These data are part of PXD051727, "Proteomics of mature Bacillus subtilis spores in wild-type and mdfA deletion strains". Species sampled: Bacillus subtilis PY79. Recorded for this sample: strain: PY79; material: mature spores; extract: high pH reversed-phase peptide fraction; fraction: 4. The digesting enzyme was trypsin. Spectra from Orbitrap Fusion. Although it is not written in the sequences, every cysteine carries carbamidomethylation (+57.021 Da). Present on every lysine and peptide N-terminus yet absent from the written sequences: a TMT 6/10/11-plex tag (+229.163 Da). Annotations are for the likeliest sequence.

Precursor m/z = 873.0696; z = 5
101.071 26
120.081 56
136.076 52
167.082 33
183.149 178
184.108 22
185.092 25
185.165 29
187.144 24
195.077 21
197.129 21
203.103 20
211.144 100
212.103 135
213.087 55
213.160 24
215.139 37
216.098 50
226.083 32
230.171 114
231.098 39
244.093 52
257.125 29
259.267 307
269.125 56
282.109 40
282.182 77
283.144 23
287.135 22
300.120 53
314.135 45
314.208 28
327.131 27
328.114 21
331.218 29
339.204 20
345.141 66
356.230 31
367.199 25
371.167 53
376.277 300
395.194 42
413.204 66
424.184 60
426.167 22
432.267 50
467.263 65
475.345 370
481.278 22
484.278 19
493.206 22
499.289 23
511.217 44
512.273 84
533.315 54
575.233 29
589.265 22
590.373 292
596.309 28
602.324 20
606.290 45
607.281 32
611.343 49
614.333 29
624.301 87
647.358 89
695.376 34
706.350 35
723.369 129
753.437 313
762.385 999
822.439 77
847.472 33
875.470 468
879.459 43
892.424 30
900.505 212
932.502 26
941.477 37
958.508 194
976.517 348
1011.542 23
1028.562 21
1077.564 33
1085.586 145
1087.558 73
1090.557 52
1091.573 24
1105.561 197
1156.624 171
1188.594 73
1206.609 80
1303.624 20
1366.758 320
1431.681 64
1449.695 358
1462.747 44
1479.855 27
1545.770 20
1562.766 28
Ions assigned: 762.385 [b5] | 875.470 [b6] | 475.345 [y2] | 1449.695 [b11] | 976.517 [b7] | 1366.758 [y10] | 753.437 [y4] | 376.277 [y1] | 590.373 [y3] | 900.505 [y5] | 1105.561 [b8] | 958.508 [b7-H2O] | 183.149 [internal IP-CO] | 1156.624 [y8] | 1085.586 [y7] | 212.103 [internal PN] | 230.171 [tag ion] | 211.144 [internal IP] | 647.358 [b4] | 624.301 [internal PNPDSL] | 512.273 [internal PDSLV] | 1206.609 [b9] | 282.182 [internal PIA] | 1087.558 [b8-H2O] | 1188.594 [b9-H2O] | 345.141 [internal ETN] | 413.204 [internal PDSL] | 467.263 [internal PIAGQ] | 1431.681 [b11-H2O] | 424.184 [internal PNPD] | 120.081 [imm. F] | 269.125 [internal GQT-H2O] | 213.087 [internal PD] | 533.315 [b3] | 300.120 [internal PDS] | 136.076 [imm. Y] | 244.093 [internal NE] | 432.267 [b2] | 216.098 [internal TN] | 611.343 [internal PDSLVV] | 511.217 [internal PNPDS] | 282.109 [internal PDS-H2O] | 231.098 [internal TE] | 215.139 [internal IT] | 1077.564 [a8] | 847.472 [a6] | 226.083 [internal NE-H2O] | 614.333 [internal PIAGQF] | 185.165 [internal LV-CO] | 331.218 [b1] | 257.125 [internal AGQ] | 314.208 [internal TIV] | 1562.766 [b12] | 327.131 [internal NPD] | 1479.855 [y11] | 101.071 [imm. Q] | 185.092 [internal PD-CO] | 187.144 [internal IT-CO] | 213.160 [internal LV] | 1011.542 [y6-NH3] | 287.135 [internal GQT] | 184.108 [internal PN-CO] | 426.167 [internal FYD] | 1028.562 [y6] | 197.129 [internal IT-H2O] | 339.204 [internal PIAG] | 1303.624 [b10-NH3] | 203.103 [internal TT]
Proposed peptide: TTTNDITETNEIPNPDSLVVGQTIVIPIAGQFYDVK
Estimated probability: 0.99
Other possibilities: none close
Modifications: only the fixed ones
Precursor error: +0.5 ppm
Matched intensity: 84%
Cleavages seen: 21 of 35
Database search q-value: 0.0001
Residues whose order the peaks leave open: N10-E11, P13-V25, P27-I28